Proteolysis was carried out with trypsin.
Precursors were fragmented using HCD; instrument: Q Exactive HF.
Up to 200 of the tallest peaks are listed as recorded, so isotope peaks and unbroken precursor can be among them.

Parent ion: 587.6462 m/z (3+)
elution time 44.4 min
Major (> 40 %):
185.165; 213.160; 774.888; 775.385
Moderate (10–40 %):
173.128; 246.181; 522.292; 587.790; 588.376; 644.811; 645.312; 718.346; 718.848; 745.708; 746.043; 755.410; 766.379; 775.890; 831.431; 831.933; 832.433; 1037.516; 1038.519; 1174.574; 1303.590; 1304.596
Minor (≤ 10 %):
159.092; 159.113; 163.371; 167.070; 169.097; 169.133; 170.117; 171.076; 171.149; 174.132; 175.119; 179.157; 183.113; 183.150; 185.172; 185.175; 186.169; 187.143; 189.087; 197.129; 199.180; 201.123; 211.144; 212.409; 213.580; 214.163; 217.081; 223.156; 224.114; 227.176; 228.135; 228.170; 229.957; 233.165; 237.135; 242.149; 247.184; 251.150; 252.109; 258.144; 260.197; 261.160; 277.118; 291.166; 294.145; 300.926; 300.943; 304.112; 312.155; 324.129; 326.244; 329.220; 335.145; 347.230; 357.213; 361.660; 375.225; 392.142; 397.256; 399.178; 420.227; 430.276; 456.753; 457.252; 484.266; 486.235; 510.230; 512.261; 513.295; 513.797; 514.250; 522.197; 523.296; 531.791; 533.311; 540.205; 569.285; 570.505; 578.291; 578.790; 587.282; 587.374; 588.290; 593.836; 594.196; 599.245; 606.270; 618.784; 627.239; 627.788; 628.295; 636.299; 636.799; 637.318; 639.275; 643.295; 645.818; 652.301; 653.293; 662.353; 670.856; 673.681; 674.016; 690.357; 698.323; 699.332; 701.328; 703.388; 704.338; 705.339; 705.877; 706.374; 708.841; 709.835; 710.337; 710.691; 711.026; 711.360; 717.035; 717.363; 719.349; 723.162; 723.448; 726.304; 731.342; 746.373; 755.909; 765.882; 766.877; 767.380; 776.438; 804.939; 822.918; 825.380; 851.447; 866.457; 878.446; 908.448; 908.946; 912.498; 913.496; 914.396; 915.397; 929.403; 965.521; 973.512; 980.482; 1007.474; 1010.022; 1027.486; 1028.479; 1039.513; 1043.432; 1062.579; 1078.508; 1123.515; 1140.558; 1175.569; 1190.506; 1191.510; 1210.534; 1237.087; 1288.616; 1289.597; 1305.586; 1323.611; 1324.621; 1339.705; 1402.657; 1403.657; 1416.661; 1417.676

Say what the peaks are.
y2 +VK at 246.181 | y3 +E at 375.225 | y4 +F at 522.292 | y5 +D at 637.318 | y6 +K[hydroxyisobutyryl] at 851.447 | y8 +GE at 1037.516 | y9 +H at 1174.574 | y10 +N at 1288.616 | y10^2+ at 644.811 | y11^2+ +F at 718.346 | y12^2+ +L at 774.888 | y13^2+ +L at 831.431 | b2 +VL at 213.160 | b3 +L at 326.244 | y2-H2O at 228.170 | y3-H2O at 357.213 | y9-H2O^2+ at 578.790 | y10-NH3^2+ at 636.299 | y11-H2O at 1417.676 | y11-NH3^2+ at 709.835 | y12-H2O^2+ at 765.882 | y12-NH3^2+ at 766.379 | y13-NH3^2+ at 822.918 | a2 at 185.165 | int. LL-CO at 199.180 | int. NH-CO at 224.114 | int. LL at 227.176 | int. LF-CO at 233.165 | int. NH at 252.109 | int. LF at 261.160 | int. FE at 277.118 | int. HGE at 324.129 | int. DFE at 392.142 | int. FNH at 399.178 | int. LFNH at 512.261 | a2 isotope at 186.169 | b2 isotope at 214.163 | y2 isotope at 247.184 | y4 isotope at 523.296 | y10-NH3^2+ isotope at 636.799 | y10^2+ isotope at 645.312 | y10^2+ 2nd isotope at 645.818 | y11-NH3^2+ isotope at 710.337 | y11^2+ isotope at 718.848 | y11^2+ 2nd isotope at 719.349 | y12-NH3^2+ isotope at 766.877 | y12-NH3^2+ 2nd isotope at 767.380 | y12^2+ isotope at 775.385 | y12^2+ 2nd isotope at 775.890 | y13^2+ isotope at 831.933 | y13^2+ 2nd isotope at 832.433 | y8 isotope at 1038.519 | y8 2nd isotope at 1039.513 | y9 isotope at 1175.569

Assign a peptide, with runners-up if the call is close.
- VLLFNHGEK[hydroxyisobutyryl]DFEVK 0.90

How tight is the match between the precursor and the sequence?
The calculated m/z equals 587.6454; accordingly, the error equals +1.3 ppm.

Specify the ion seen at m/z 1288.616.
It is y10 at m/z 1288.616: the last 10 residues (NHGEKDFEVK), charge 1+.

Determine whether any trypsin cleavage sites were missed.
There are none.